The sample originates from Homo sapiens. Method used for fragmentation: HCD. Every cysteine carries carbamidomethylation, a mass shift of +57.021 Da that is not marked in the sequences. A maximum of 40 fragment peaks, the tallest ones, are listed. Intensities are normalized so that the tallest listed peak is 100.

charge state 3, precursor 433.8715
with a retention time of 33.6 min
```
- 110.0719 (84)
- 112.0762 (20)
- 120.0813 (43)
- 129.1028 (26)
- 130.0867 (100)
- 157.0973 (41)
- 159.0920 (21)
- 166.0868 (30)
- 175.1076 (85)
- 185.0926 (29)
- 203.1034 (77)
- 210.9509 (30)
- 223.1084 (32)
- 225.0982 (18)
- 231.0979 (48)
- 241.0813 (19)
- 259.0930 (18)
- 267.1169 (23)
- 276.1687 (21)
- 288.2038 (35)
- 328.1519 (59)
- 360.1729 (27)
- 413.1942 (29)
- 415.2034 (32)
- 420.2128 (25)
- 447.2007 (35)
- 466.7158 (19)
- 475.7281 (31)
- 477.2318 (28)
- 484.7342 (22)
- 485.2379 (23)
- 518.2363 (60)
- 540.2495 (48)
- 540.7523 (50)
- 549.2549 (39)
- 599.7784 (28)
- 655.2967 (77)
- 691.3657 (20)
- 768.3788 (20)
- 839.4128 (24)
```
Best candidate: TTEEALHASHGF - 0.99
Mods: none
Molecular formula: C56H82N16O20
Theoretical neutral mass: 1298.5891 Da
Bonds covered: 10 of 11
Protein match: NADH dehydrogenase [ubiquinone] 1 alpha subcomplex subunit 13 (NDUFA13, Q9P0J0)
Precursor neutral mass: 1298.593 Da
Ion assignments: [(110.07, "imm H"), (120.08, "imm F"), (166.09, "y1"), (175.11, "a2"), (185.09, "b2-H2O"), (203.10, "b2"), (223.11, "y2"), (225.10, "internal SH"), (231.10, "internal TE"), (241.08, "internal EE-H2O"), (259.09, "internal EE"), (328.15, "y6 2+"), (420.21, "y8 2+"), (447.20, "y4"), (475.73, "y9-H2O 2+"), (484.73, "y9 2+"), (485.24, "y9 2+ isotope"), (518.24, "y5"), (540.25, "y10-H2O 2+"), (540.75, "y10-H2O 2+ isotope"), (549.25, "y10 2+"), (599.78, "y11 2+"), (655.30, "y6"), (768.38, "y7"), (839.41, "y8")]